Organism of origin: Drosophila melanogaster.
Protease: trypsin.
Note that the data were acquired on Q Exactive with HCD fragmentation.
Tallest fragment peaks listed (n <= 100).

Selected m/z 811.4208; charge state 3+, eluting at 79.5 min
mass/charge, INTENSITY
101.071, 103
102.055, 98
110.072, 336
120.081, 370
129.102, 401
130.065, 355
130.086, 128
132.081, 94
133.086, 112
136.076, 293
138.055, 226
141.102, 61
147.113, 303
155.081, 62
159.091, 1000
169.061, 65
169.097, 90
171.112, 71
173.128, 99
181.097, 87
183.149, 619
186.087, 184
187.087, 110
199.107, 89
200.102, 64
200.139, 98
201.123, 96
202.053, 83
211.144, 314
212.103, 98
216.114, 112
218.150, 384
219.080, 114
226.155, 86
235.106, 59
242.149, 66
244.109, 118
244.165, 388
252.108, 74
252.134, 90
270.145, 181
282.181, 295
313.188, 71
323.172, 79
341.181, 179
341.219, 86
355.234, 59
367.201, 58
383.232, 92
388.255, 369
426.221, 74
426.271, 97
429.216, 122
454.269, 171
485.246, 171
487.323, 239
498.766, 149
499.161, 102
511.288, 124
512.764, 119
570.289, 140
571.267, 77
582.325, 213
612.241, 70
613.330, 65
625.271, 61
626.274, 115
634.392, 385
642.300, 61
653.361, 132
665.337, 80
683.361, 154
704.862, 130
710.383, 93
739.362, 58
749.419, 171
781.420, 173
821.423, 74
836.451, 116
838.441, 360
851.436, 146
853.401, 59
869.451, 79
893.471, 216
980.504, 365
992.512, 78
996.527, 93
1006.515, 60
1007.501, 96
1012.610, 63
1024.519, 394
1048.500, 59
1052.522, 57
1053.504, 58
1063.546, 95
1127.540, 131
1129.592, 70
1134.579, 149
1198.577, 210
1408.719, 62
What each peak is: 147.113: y1; 218.150: y2; 388.255: y4; 487.323: y5; 244.165: y5(2+); 634.392: y6; 749.419: y7; 836.451: y8; 893.471: y9; 980.504: y10; 1127.540: y11; 1198.577: y12; 1408.719: y14; 704.862: y14(2+); 169.097: b2; 270.145: b3; 341.181: b4; 454.269: b5; 582.325: b6; 653.361: b7; 781.420: b8; 838.441: b9; 1024.519: b10; 129.102: y1-H2O; 130.086: y1-NH3; 200.139: y2-H2O; 201.123: y2-NH3; 1063.546: y11-CH4SO; 1134.579: y12-CH4SO; 252.134: b3-H2O; 323.172: b4-H2O; 1006.515: b10-H2O; 1007.501: b10-NH3; 141.102: a2; 242.149: a3; 313.188: a4; 426.271: a5; 996.527: a10; 171.112: internal-GI; 181.097: internal-PT-H2O; 183.149: internal-PI-CO; 186.087: internal-QG; 199.107: internal-PT; 200.102: internal-QA; 211.144: internal-PI; 216.114: internal-GW-CO; 219.080: internal-AM[+15.9949]; 244.109: internal-GW; 282.181: internal-PIA; 341.219: internal-VGIA; 383.232: internal-PTAI; 429.216: internal-PIAM[+15.9949]; 511.288: internal-PTAIQ; 101.071: imm. Q; 120.081: imm. F; 159.091: imm. W
Candidate: APTAIQAQGWPIAM[+15.9949]SGSN[+0.9840]FVGIAK
ID confidence: 0.90
Calculated mass: 2431.2206 Da; Matched intensity: 70%; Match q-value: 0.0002